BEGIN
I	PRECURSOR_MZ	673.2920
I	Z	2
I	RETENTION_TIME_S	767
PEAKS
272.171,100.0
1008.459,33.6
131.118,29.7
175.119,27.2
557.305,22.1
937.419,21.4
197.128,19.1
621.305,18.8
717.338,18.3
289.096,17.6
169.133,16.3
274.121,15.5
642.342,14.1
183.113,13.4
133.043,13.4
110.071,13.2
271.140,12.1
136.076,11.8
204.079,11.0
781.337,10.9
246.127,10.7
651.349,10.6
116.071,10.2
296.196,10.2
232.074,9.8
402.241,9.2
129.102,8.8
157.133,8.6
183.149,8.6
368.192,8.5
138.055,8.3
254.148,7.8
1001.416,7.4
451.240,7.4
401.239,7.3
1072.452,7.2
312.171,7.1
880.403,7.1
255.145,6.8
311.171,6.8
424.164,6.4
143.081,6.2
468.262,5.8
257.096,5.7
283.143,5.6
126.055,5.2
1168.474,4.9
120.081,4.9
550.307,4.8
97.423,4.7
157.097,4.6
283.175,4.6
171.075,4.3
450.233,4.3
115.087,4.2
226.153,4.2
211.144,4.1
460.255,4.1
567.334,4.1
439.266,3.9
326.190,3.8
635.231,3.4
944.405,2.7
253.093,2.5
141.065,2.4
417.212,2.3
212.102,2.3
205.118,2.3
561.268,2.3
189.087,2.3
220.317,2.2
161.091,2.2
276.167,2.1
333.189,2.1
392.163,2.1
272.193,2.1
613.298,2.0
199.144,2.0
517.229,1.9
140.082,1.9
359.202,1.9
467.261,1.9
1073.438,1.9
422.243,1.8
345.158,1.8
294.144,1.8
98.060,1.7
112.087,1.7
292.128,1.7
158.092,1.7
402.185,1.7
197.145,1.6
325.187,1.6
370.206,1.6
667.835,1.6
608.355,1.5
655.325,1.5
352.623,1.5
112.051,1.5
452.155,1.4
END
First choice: IC(+57.02)AGYC(+57.02)PTM(+15.99)TR
How sure: favoured, 70%
Next best: IC(+57.02)AGYC(+57.02)P(+15.99)TMTR, outside chance, 30%
The peaks do not settle the modification site.
Neutral mass: 1344.569 Da
Annotation (top candidate): y1 175.119, y2 276.167, y5 621.305, y6 781.337, y7 944.405, y8 1001.416, y9 1072.452, b2 274.121, b3 345.158, b4 402.185, y1-17 158.092, y3-64 359.202, y4-64 460.255, y5-64 557.305, y6-64 717.338, y7-64 880.403, y8-64 937.419, y9-64 1008.459, a2 246.127, immonium R-17 112.087, immonium C(cam) 133.043, immonium Y 136.076

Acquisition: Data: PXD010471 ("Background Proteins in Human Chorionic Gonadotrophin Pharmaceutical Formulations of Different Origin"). The sample was obtained from Homo sapiens. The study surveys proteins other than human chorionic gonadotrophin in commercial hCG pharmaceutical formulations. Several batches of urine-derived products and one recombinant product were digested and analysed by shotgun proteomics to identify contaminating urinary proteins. Digestion of the proteins employed trypsin. Tandem mass spectra were obtained on Q Exactive by means of HCD fragmentation.